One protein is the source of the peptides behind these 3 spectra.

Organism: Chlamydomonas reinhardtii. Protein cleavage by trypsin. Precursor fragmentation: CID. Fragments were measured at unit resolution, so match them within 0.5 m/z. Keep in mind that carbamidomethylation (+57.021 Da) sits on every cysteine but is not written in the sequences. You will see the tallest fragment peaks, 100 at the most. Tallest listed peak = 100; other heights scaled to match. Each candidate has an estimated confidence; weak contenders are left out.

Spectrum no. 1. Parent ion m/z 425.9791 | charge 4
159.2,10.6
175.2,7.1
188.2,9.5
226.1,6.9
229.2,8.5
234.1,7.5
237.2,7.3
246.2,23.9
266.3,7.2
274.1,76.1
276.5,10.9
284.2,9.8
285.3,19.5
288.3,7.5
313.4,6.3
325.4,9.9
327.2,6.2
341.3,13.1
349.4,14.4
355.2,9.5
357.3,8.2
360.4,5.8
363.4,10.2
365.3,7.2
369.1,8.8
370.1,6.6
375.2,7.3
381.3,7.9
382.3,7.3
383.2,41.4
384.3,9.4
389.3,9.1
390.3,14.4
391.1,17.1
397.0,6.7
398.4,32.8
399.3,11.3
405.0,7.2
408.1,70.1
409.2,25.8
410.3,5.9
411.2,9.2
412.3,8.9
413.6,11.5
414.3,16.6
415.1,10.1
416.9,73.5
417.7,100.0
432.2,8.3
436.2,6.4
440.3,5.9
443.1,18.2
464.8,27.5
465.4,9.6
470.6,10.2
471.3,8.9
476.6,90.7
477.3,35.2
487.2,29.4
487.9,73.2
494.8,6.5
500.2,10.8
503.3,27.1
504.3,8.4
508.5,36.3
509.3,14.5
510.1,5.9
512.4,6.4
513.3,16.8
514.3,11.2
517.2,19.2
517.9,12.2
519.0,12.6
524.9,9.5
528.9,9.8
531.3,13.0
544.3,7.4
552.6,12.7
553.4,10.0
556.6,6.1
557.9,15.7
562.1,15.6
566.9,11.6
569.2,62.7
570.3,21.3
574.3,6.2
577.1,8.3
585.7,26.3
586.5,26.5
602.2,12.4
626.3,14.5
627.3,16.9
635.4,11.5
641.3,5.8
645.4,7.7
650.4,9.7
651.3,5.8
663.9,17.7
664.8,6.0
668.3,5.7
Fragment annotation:
m/z 284.2: y2
m/z 383.2: y3
m/z 569.2: y4
m/z 668.3: y5
m/z 464.8: y7^2+
m/z 528.9: y8^2+
m/z 635.4: y10^2+
m/z 663.9: y11^2+
m/z 476.6: y12^3+
m/z 274.1: b2
m/z 375.2: b3
m/z 432.2: b4
m/z 531.3: b5
m/z 645.4: b6
m/z 517.2: b9^2+
m/z 566.9: b10^2+
m/z 159.2: W immonium
m/z 384.3: y3 isotope
m/z 570.3: y4 isotope
Candidates:
#1 CLTGVNKPYVWVHK, 99%

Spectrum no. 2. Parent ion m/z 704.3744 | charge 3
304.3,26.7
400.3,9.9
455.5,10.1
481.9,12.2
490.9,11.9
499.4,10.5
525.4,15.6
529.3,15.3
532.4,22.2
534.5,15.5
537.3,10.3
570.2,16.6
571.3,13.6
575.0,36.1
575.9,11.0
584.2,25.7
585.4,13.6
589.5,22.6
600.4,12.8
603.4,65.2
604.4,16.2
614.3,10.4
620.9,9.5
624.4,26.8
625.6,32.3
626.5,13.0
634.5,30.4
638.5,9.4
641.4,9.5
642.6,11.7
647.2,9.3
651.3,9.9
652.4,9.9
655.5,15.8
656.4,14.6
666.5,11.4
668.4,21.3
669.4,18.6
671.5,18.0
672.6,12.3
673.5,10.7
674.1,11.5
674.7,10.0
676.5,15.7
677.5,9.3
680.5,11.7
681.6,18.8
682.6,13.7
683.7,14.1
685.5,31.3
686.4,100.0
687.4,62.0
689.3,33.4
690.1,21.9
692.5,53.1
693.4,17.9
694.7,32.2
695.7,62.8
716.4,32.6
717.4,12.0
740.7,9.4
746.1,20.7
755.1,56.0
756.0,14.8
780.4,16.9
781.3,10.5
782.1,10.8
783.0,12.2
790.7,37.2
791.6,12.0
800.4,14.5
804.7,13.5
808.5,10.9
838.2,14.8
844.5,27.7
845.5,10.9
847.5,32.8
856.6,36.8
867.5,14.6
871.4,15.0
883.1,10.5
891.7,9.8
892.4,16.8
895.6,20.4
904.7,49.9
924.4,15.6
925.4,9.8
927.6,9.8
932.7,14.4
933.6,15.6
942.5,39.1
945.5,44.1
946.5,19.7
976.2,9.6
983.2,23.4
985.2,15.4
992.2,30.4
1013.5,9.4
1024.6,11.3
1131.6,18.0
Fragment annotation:
m/z 304.3: y2
m/z 532.4: y4
m/z 603.4: y5
m/z 716.4: y6
m/z 844.5: y7
m/z 945.5: y8
m/z 1131.6: y10
m/z 856.6: y16^2+
m/z 942.5: y18^2+
m/z 992.2: y19^2+
m/z 400.3: b4
m/z 671.5: b7
m/z 808.5: b8
m/z 455.5: b9^2+
m/z 490.9: b10^2+
m/z 534.5: b11^2+
m/z 584.2: b12^2+
m/z 634.5: b13^2+
m/z 755.1: b15^2+
m/z 790.7: b16^2+
m/z 904.7: b18^2+
m/z 927.6: y8-H2O
m/z 575.0: b12-H2O^2+
m/z 625.6: b13-H2O^2+
m/z 604.4: y5 isotope
m/z 717.4: y6 isotope
m/z 845.5: y7 isotope
m/z 946.5: y8 isotope
Candidates:
#1 KVGDLTGHTASVTQIALDER, 99%

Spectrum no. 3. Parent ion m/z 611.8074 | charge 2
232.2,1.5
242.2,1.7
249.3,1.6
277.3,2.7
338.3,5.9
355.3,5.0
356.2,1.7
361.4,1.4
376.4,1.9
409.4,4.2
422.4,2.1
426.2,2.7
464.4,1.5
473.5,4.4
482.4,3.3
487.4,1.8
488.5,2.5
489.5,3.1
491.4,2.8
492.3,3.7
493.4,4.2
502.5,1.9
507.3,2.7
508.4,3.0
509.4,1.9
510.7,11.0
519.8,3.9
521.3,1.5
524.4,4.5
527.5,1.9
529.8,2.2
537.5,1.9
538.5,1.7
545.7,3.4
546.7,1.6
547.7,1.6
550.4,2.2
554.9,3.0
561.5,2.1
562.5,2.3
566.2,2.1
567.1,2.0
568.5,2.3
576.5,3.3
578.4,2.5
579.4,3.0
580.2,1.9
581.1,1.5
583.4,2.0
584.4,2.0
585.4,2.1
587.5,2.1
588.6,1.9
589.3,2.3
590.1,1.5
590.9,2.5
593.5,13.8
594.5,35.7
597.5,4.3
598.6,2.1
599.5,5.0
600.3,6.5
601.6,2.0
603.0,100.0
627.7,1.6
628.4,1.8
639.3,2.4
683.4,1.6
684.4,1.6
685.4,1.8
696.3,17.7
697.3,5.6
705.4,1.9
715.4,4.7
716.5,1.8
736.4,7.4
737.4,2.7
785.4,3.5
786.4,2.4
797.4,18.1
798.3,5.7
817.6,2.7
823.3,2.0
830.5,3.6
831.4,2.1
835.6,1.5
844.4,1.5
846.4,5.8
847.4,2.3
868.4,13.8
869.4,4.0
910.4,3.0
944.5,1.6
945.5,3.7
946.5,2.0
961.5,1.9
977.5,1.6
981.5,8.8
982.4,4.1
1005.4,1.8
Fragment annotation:
m/z 524.4: y4
m/z 639.3: y5
m/z 696.3: y6
m/z 797.4: y7
m/z 868.4: y8
m/z 981.5: y9
m/z 355.3: b3
m/z 584.4: b6
m/z 338.3: b3-NH3
m/z 603.0: parent-H2O^2+
m/z 356.2: b3 isotope
m/z 697.3: y6 isotope
m/z 798.3: y7 isotope
m/z 869.4: y8 isotope
m/z 982.4: y9 isotope
Candidates:
#1 QLLATGDYEGR, 99%

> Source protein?
EF-hand domain-containing protein (CHLRE_13g562800v5, A0A2K3CZ36).

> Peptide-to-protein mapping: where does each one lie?
KVGDLTGHTASVTQIALDER (334-353), CLTGVNKPYVWVHK (405-418), QLLATGDYEGR (580-590).

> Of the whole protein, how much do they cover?
The covered part amounts to 45 of 999 residues (5%).